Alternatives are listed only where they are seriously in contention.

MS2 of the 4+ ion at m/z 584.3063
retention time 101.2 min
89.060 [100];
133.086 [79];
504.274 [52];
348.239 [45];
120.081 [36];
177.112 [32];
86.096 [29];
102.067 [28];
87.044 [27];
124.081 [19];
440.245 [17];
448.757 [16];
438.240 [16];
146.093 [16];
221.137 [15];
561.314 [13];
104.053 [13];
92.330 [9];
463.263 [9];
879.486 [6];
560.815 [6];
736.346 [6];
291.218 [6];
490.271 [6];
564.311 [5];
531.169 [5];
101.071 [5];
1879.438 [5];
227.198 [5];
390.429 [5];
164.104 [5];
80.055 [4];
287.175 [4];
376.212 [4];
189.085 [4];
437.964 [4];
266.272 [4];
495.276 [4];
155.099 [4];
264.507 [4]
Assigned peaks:
  291.22 y1 +K(+144.10)
  348.24 y2 +G
  463.26 y3 +D
  564.31 y4 +T
  736.35 y6 +GD
  376.21 b5++
  879.49 b6 +Q
  440.25 b6++
  504.27 b7++ +Q
  560.82 b8++ +L
  495.28 b7-H2O++
  86.10 imm. L/I
  101.07 imm. Q
  104.05 imm. M
  120.08 imm. F
Proposed sequence: (+144.10)-LHNIEQQLLSMFGDTDGK(+144.10) (prob. 99%)
Modifications: an iTRAQ 4-plex tag on the N-terminus and an iTRAQ 4-plex tag on K18
Molecular formula: C96[13C]6H164N26[15N]2O32S
Matched intensity: 36%
Cleavages seen: 9 of 17
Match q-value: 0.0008
Precursor neutral mass: 2333.196 Da
Residues the ladder does not order: L1-E5, L9-F12, G13-D14

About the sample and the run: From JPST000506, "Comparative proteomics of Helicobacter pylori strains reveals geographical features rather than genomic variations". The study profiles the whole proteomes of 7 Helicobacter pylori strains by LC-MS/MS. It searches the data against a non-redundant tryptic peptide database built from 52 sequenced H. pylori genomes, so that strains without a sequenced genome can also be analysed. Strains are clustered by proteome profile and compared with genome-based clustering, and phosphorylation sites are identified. The sample: organism: Helicobacter pylori. enzyme=trypsin.